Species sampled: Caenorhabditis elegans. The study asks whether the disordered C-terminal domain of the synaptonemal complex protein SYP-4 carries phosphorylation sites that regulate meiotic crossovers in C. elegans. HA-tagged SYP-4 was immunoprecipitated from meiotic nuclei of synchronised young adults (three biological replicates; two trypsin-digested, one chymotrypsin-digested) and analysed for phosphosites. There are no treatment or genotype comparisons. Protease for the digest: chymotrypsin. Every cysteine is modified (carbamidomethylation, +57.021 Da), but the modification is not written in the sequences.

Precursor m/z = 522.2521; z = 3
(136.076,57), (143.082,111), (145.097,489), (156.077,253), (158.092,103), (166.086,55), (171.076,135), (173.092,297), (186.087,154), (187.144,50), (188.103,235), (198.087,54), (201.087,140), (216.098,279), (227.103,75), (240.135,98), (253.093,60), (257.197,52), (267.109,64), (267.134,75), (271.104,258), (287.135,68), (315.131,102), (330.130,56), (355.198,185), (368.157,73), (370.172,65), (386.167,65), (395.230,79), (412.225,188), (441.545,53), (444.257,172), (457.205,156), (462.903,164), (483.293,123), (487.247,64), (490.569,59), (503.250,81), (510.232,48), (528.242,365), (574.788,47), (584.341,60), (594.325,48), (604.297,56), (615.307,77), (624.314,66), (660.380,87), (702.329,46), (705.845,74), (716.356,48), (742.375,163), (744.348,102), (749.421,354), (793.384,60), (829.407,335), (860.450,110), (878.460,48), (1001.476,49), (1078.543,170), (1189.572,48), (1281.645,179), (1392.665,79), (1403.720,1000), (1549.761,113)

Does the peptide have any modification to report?
None to report.

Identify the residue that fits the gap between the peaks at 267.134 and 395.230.
The gap amounts to 128.096; the matching residue is lysine (K) at residue mass 128.095.

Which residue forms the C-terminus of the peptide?
F, phenylalanine.

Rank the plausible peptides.
1. TANAEAEEPEKKTF - very strong

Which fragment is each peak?
145.10  a2
166.09  y1
173.09  b2
267.13  y2
287.14  b3
315.13  internal NAE
330.13  internal EAE
355.20  internal PEK
386.17  internal ANAE
395.23  y3
483.29  internal PEKK
584.34  internal PEKKT
604.30  y10²⁺
749.42  y6
860.45  y7-H2O
878.46  y7
1078.54  y9
1189.57  y10-H2O
1392.67  y12

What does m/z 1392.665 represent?
m/z 1392.665 is assigned as y12, that is, the last 12 residues (NAEAEEPEKKTF), charge 1+.